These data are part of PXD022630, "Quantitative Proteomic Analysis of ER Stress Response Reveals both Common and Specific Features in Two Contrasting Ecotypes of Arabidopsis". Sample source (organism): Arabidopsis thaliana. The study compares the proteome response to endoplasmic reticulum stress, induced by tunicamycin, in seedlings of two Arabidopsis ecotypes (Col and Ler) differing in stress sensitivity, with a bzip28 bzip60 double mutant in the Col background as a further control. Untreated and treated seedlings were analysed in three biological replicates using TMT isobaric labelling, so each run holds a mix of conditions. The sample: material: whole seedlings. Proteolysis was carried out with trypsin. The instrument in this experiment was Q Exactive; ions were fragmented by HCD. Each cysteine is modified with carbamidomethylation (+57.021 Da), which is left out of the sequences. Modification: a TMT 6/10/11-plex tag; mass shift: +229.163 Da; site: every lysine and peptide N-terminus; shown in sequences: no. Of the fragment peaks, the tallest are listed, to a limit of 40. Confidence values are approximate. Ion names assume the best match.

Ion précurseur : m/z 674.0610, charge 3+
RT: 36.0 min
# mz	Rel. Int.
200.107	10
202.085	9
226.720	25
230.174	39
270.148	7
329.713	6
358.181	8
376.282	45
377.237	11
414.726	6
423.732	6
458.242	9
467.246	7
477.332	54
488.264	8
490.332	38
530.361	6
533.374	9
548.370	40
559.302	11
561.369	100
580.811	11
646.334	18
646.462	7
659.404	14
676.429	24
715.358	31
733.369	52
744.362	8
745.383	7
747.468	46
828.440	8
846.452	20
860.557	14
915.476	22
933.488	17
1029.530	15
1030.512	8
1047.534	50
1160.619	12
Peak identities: 376.282 is y1 +K | 477.332 is y2 +T | 548.370 is y3 +A | 676.429 is y4 +Q | 747.468 is y5 +A | 860.557 is y6 +I | 488.264 is b2 +EE | 559.302 is b3 +A | 646.334 is b4 +S | 733.369 is b5 +S | 846.452 is b6 +I | 933.488 is b7 +S | 1047.534 is b8 +N | 1160.619 is b9 +I | 530.361 is y3-H2O | 659.404 is y4-NH3 | 329.713 is y4-H2O 2+ | 715.358 is b5-H2O | 828.440 is b6-H2O | 915.476 is b7-H2O | 1029.530 is b8-H2O | 1030.512 is b8-NH3 | 200.107 is internal AQ | 202.085 is internal SN | 230.174 is whole tag
Assignment: EEASSISNIIAQATK (prob. 99%)
Modifications: only the fixed ones
Elemental formula: C81[13C]8H152N20[15N]2O30
Theoretical neutral mass: 2019.1254 Da
Error: +17.7 ppm
Explained intensity: 69%
Neutral mass: 2019.161 Da
Residues whose order the peaks leave open: E1-E2